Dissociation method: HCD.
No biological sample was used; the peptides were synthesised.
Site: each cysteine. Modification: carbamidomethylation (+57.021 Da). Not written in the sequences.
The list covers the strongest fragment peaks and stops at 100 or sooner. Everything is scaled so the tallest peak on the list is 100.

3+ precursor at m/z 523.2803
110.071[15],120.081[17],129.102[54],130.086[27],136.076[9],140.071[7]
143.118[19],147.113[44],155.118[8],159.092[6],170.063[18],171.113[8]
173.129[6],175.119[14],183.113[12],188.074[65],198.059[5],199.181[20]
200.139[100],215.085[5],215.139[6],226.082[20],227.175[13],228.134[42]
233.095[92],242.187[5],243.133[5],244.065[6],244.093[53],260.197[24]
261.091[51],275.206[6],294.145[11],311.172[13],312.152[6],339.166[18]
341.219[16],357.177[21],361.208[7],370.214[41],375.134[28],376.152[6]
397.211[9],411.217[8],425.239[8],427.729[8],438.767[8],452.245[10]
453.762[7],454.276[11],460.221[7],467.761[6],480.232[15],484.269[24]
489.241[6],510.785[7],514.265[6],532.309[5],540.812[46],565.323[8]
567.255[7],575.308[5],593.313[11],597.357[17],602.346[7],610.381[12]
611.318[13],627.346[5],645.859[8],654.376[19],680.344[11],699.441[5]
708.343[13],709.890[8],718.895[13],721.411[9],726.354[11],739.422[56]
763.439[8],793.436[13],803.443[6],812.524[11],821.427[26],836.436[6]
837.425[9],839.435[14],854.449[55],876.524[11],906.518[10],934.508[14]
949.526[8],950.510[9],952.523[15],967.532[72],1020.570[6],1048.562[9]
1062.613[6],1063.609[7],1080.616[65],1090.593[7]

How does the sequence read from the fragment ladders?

The precursor sits at m/z 523.2803 with charge 3+, so the neutral mass is 1566.819 Da.

From a start of water plus a proton (19.018), the y ions read from the C-terminal end:
y1 147.113: +128.095 = K
y2 260.197: +113.084 = L/I
y4 454.276: +194.079 = a gap, perhaps G + H
y5 610.381: +156.105 = R
y6 739.422: +129.041 = E
y7 854.449: +115.027 = D
y8 967.532: +113.083 = L/I
y9 1080.616: +113.084 = L/I
Gap from the last y ion to MH+: 487.21 = a stretch of undetermined residues

We read the b series from the N-terminus, starting from a proton (1.007):
b2 261.091: +260.084 = a gap, perhaps E + M
b3 375.134: +114.043 = N

b 375.134 plus y 1080.616 differs from the neutral mass plus two protons by 113.08 = L/I

Reading, N- to C-terminus: <gap 260.084>NLLLDER<gap 194.079>LK (unresolved stretches are given as masses). L stands for leucine or isoleucine, which have the same mass.

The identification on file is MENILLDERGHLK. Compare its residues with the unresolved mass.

- ME: calculated 260.083, observed 260.084
- GH: calculated 194.080, observed 194.079
Its calculated mass is 1566.819 Da, and the precursor gives 1566.819.

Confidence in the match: 0.99
Fragment assignments: 147.11 is y1 | 260.20 is y2 | 454.28 is y4 | 610.38 is y5 | 739.42 is y6 | 370.21 is y6++ | 854.45 is y7 | 427.73 is y7++ | 967.53 is y8 | 484.27 is y8++ | 1080.62 is y9 | 540.81 is y9++ | 597.36 is y10++ | 654.38 is y11++ | 718.90 is y12++ | 261.09 is b2 | 375.13 is b3 | 129.10 is y1-H2O | 130.09 is y1-NH3 | 242.19 is y2-H2O | 721.41 is y6-H2O | 361.21 is y6-H2O++ | 836.44 is y7-H2O | 837.43 is y7-NH3 | 949.53 is y8-H2O | 950.51 is y8-NH3 | 1062.61 is y9-H2O | 645.86 is y11-NH3++ | 709.89 is y12-H2O++ | 233.10 is a2 | 199.18 is int IL-CO | 200.14 is int NI-CO | 226.08 is int EN-H2O | 227.18 is int IL | 228.13 is int NI | 244.09 is int EN | 339.17 is int ENI-H2O | 341.22 is int NIL | 357.18 is int ENI | 480.23 is int ERGH | 514.27 is int LDER | 110.07 is immonium H | 1063.61 is y9-H2O iso1